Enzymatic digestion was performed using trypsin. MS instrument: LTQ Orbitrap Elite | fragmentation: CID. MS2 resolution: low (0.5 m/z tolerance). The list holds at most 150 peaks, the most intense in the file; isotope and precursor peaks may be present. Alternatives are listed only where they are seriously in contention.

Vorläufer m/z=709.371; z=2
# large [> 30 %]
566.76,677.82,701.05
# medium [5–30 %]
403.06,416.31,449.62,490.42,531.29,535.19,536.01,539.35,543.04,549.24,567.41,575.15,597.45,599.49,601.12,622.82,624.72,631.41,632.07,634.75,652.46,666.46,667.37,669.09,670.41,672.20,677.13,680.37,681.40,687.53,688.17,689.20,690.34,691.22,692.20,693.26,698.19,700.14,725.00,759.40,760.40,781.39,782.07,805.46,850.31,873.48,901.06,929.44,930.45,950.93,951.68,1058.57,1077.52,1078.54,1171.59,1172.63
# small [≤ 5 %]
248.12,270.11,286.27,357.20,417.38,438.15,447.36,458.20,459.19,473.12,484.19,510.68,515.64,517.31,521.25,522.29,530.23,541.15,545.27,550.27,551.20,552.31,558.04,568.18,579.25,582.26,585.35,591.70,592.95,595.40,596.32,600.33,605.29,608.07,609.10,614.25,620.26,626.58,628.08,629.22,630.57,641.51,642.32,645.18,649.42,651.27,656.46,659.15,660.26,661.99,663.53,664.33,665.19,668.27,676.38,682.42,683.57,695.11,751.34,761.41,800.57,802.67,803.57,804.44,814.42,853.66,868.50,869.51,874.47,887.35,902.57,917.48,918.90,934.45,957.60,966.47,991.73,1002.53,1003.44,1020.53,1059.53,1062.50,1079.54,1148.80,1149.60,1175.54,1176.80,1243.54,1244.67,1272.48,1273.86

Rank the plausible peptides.
GVIAGM[+15.9949]NPMDLKR
P(correct): 0.99

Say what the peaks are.
y3 416.31; y4 531.29; y6 759.40; y7 873.48; y8 1020.53; y9 1077.52; y10++ 575.15; b3 270.11; b6 545.27; b9 887.35; y11++ or a7 631.41; y6 isotope 760.40; y7 isotope 874.47; y9 isotope 1078.54

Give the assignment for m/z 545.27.
The ion at m/z 545.27 is b6, corresponding to the first 6 residues (GVIAGM), charge 1+.

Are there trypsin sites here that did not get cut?
The number of missed sites is 1: after K12.